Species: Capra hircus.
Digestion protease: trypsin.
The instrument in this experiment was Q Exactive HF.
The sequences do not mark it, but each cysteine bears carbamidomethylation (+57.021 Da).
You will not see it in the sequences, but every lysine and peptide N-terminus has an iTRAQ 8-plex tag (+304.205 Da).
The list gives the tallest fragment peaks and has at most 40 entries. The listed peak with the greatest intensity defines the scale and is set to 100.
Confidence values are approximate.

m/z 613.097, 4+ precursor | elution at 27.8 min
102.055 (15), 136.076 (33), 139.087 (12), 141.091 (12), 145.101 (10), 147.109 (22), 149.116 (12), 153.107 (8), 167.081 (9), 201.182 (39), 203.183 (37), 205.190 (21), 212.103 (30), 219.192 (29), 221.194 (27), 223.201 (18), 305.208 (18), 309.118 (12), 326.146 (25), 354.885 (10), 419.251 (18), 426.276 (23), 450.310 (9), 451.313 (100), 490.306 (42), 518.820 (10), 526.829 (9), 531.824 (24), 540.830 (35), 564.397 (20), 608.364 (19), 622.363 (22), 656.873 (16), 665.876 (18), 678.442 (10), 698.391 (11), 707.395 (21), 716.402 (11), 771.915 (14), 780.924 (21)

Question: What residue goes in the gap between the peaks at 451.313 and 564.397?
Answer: Between the peaks lies a gap of 113.084, matching leucine or isoleucine (L/I), for which the residue mass is 113.084.

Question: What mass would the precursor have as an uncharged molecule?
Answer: 2448.359 Da [(m/z − 1.00728) × 4].

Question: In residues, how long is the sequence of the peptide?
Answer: Residues: 13.

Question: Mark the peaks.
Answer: 451.31: y1, 564.40: y2, 678.44: y3, 419.25: b1, 426.28: b2^2+, 490.31: b3^2+, 540.83: b4^2+, 622.36: b5^2+, 665.88: b6^2+, 716.40: b7^2+, 780.92: b8^2+, 531.82: b4-18^2+, 656.87: b6-18^2+, 707.40: b7-18^2+, 771.92: b8-18^2+, 212.10: internal PN, 326.15: internal PNN, 102.06: immonium E, 136.08: immonium Y, 305.21: tag ion

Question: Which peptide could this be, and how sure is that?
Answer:
- NKQTYSTEPNNLK (confidence 99%)

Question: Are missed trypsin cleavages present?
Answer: 1, after K2.

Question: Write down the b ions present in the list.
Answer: b1, b2, b3, b4, b5, b6, b7 and b8.